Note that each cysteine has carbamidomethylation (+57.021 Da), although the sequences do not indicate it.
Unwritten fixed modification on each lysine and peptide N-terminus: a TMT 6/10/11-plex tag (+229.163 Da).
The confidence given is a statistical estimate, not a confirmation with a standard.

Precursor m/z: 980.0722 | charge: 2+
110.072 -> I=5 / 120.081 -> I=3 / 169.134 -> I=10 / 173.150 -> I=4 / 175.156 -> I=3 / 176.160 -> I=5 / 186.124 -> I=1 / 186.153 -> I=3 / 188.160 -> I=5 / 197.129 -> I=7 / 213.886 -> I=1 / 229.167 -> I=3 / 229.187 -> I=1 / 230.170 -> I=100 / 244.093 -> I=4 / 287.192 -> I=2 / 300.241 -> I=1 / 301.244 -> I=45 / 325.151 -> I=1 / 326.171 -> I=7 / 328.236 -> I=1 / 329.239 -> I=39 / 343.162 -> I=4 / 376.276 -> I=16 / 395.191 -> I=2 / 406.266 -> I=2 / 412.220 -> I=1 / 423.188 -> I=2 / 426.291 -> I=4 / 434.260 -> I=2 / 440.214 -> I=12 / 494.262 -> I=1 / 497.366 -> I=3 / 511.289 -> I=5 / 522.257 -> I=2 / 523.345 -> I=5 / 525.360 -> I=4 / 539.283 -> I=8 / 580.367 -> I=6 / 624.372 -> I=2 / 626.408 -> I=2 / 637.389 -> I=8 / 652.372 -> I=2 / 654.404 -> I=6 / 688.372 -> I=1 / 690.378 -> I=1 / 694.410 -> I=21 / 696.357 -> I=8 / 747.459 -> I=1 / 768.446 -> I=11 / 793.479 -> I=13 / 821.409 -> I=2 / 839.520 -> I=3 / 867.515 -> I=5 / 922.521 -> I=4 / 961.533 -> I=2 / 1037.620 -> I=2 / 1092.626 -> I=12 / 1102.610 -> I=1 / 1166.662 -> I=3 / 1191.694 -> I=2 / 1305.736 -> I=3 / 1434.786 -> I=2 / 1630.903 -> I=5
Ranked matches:
1) VPVENVLGEVGGGFK | 99%
Formula: C84[13C]8H149N19[15N]2O25
Theoretical neutral mass: 1958.1243 Da
Mass error: +2.9 ppm
Matched intensity: 84%
Organism: Mus musculus
Peak labels: {"120.081": "immonium F", "169.134": "internal PV-CO", "197.129": "internal PV", "230.170": "intact tag", "244.093": "internal EN", "301.244": "a1", "325.151": "internal VEN-H2O", "326.171": "internal PVE", "329.239": "b1", "343.162": "internal VEN", "376.276": "y1", "426.291": "b2", "440.214": "internal PVEN", "497.366": "a3", "523.345": "y2", "525.360": "b3", "539.283": "internal PVENV", "580.367": "y3", "626.408": "a4", "637.389": "y4", "652.372": "internal PVENVL", "654.404": "b4", "694.410": "y5", "768.446": "b5", "793.479": "y6", "839.520": "a6", "867.515": "b6", "922.521": "y7", "961.533": "y8-H2O", "1037.620": "b8", "1092.626": "y9", "1166.662": "b9", "1191.694": "y10", "1305.736": "y11", "1434.786": "y12", "1630.903": "y14"}

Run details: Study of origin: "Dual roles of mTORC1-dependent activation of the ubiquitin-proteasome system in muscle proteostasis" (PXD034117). Sample from Mus musculus. Sample details: material: skeletal muscle. Proteins were digested with trypsin. The mass spectrometer was Q Exactive HF.